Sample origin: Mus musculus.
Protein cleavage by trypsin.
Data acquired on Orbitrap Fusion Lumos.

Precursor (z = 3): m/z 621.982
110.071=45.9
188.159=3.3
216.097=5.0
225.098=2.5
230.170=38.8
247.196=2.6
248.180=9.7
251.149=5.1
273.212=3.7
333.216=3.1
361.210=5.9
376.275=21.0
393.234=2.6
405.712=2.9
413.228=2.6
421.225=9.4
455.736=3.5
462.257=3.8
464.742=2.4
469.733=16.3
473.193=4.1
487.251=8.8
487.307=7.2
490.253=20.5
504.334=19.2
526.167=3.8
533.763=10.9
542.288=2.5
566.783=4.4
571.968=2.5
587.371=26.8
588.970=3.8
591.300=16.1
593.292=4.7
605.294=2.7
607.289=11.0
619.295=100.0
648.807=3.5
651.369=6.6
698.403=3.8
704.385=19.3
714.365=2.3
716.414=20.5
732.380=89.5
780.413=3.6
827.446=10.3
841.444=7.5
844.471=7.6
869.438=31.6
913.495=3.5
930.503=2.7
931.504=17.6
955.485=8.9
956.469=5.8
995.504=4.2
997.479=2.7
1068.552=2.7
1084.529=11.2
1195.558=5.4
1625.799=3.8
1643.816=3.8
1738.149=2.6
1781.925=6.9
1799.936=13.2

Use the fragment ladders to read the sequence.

At charge 3+, a precursor m/z of 621.982 gives a neutral mass of 1862.924 Da.

The y ladder begins at 19.018 (water plus a proton) and is read from the C-terminus:
y1 376.275: +357.257 = K(+229.16)
y2 504.334: +128.059 = Q
y3 651.369: +147.035 = M(+15.99)
y4 780.413: +129.044 = E
y6 995.504: +215.091 = possibly N + T, or Q + S
Last y ion to MH+: 868.43 = a stretch that the mass alone does not identify

The b series is read from the N-terminus and starts from a proton (1.007):
b1 361.210: +360.203 = M with the terminal +229.16
b2 490.253: +129.043 = E
b3 619.295: +129.042 = E
b4 732.380: +113.085 = L/I
b5 869.438: +137.058 = H
b6 956.469: +87.031 = S
b7 1084.529: +128.060 = Q

We match the spectrum to [TMT6plex]-MEELHSQEM[Oxidation]QK[TMT6plex], calculated mass 1862.927 Da. Caveat: nothing in these steps tells L from I.

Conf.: 99%
Fragment assignments:
110.071 imm. H
216.097 internal SQ
225.098 internal HS
230.170 intact tag
251.149 internal LH
333.216 a1
361.210 b1
376.275 y1
462.257 a2
469.733 b6-H2O^2+
487.307 y2-NH3
490.253 b2
504.334 y2
533.763 b7-H2O^2+
566.783 y7^2+
587.371 y3-CH4SO
591.300 a3
607.289 b8^2+
619.295 b3
651.369 y3
704.385 a4
714.365 b4-H2O
716.414 y4-CH4SO
732.380 b4
780.413 y4
841.444 a5
844.471 y5-CH4SO
869.438 b5
931.504 y6-CH4SO
956.469 b6
995.504 y6
1084.529 b7
1195.558 b8-H2O